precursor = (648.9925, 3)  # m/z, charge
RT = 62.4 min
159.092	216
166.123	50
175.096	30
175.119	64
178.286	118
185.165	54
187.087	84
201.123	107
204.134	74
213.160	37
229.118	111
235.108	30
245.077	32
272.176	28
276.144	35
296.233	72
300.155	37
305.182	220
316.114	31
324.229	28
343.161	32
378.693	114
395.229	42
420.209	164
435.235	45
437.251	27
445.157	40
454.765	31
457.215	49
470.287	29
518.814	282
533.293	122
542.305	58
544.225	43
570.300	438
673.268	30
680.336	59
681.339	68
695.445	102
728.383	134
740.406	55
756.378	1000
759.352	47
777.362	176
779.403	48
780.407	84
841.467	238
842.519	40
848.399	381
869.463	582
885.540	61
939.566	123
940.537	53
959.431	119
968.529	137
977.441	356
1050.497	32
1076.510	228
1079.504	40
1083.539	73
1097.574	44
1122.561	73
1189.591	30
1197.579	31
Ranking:
1) RENGLWIVEAEDIDTGK - very strong, 99%
Modifications: none | Molecular formula: C84H133N23O30 | Theoretical neutral mass: 1943.9589 Da | Mass error: -1.6 ppm | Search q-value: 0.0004 | Taxon: Escherichia coli | Neutral mass: 1943.956 Da | Stretches of unproven order: R1-G4, E11-D12, G16-K17
Annotation:
imm. W 159.092
int(IV-CO) 185.165
int(VE-CO) 201.123
y2 204.134
int(IV) 213.160
int(VE) 229.118
int(ED) 245.077
int(VEA) 300.155
y3 305.182
int(AED) 316.114
b6^2 378.693
y4 420.209
b7^2 435.235
int(EAED) 445.157
b4 457.215
y5 533.293
a5 542.305
b5 570.300
a6 728.383
b6 756.378
y7-H2O 759.352
y7 777.362
a7 841.467
y8 848.399
b7 869.463
a8 940.537
y9-H2O 959.431
b8 968.529
y9 977.441
y10 1076.510
b9 1097.574
y11 1189.591

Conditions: Organism of origin: Escherichia coli. Conditions of this sample: run type: fraction series; strain: K12; material: affinity pull-down eluate from cell lysate; genotype: SPA-tagged nusG; treatment: anti-FLAG pull-down, bait NusG; extract: sulfo-SDA crosslinked tryptic peptides, peptide size exclusion fraction; fraction: SEC fraction 10. Peptides were generated by digestion with trypsin. The instrument was Orbitrap Fusion Lumos.